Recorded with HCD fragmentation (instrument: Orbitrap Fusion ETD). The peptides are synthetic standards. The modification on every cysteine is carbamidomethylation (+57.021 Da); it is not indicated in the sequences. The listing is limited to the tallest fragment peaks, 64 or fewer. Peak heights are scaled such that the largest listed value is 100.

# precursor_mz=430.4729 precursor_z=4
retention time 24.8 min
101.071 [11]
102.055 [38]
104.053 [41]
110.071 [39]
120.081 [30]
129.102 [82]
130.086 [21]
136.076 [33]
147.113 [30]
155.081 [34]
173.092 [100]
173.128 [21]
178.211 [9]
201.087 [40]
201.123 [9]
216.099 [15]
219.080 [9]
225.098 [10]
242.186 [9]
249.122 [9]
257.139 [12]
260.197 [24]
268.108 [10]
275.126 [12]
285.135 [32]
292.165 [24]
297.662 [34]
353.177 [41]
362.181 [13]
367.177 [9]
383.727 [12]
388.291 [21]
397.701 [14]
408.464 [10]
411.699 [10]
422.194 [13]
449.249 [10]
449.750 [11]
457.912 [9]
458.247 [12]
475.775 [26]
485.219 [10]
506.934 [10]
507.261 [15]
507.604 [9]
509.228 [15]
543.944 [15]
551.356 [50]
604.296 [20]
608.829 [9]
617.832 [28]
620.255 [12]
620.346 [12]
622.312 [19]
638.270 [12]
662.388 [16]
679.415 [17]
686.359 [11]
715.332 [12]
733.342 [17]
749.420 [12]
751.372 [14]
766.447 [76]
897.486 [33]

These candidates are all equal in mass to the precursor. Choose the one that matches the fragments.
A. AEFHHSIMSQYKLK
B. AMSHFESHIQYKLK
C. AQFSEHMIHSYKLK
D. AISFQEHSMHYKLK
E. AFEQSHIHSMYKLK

AEFHHSIMSQYKLK, listed as A. Match counts for b and y ions: 16 for A, 5 for B, 6 for C, 4 for D and 8 for E.

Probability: 0.99
Fragment matches:
101.071,immonium Q
102.055,immonium E
104.053,immonium M
110.071,immonium H
120.081,immonium F
129.102,y1-H2O+
130.086,y1-NH3+
136.076,immonium Y
147.113,y1+
173.092,a2+
173.128,internal SI-CO
201.087,b2+
201.123,internal SI
216.099,internal SQ
219.080,internal MS
225.098,internal HS
242.186,y2-H2O+
257.139,internal FH-CO
260.197,y2+
275.126,internal HH
285.135,internal FH
292.165,internal YK
383.727,y6++
388.291,y3+
411.699,b7++
422.194,internal FHH
449.249,y7++
449.750,y7++ 13C
457.912,y11+++
458.247,y11+++ 13C
485.219,b4+
506.934,y12+++
507.261,internal SQYK
509.228,internal FHHS
551.356,y4+
608.829,y10-H2O++
617.832,y10++
662.388,y5-NH3+
679.415,y5+
686.359,y11++
749.420,y6-NH3+
766.447,y6+
897.486,y7+